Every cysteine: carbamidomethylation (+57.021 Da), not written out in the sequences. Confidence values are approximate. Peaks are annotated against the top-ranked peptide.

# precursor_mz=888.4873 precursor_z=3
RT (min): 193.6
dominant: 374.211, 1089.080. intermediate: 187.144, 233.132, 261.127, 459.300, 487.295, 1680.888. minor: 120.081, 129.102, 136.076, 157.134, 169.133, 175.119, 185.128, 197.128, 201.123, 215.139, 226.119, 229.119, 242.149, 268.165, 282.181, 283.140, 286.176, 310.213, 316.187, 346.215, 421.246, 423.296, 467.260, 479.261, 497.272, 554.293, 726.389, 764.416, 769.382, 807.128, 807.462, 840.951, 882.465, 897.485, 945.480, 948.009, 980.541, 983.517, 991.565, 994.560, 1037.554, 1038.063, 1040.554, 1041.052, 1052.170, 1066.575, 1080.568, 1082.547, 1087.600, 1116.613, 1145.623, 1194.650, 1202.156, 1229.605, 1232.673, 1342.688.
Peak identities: imm(F) 120.081 | y1 175.119 | internal TL-CO 187.144 | b2-CH4SO 197.128 | internal EV-CO 201.123 | internal TL 215.139 | internal PQ 226.119 | internal EV 229.119 | a2 233.132 | internal LQ 242.149 | b2 261.127 | internal IPG 268.165 | internal PGQ 283.140 | b3-CH4SO 310.213 | a3 346.215 | b3 374.211 | b4-CH4SO 423.296 | a4 459.300 | b4 487.295 | internal PGQTL 497.272 | y14(2+) 840.951 | y15(2+) 897.485 | y8 945.480 | y16(2+) 948.009 | y18(2+) 1040.554 | y18(2+) 13C 1041.052 | y19-NH3(2+) 1080.568 | y9 1082.547 | y19(2+) 1089.080 | y20(2+) 1145.623 | y21(2+) 1202.156 | y10 1229.605 | y11 1342.688 | y14 1680.888
Sequences that fit:
#1 M[Oxidation]ILIPGQTLPLQLFHPQEVSMVR	confident
Mods: oxidation on M1 | Elemental formula: C121H199N31O32S2 | Theoretical neutral mass: 2662.4339 Da | Backbone bonds with an ion: 12 of 22 | Source protein: Protein cereblon (CRBN, Q96SW2) | Order taken from the database: M1-I2, G6-Q7, P10-Q12, P16-V22

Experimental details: Sampled organism(s): Homo sapiens. The technique used to fragment the peptides was HCD.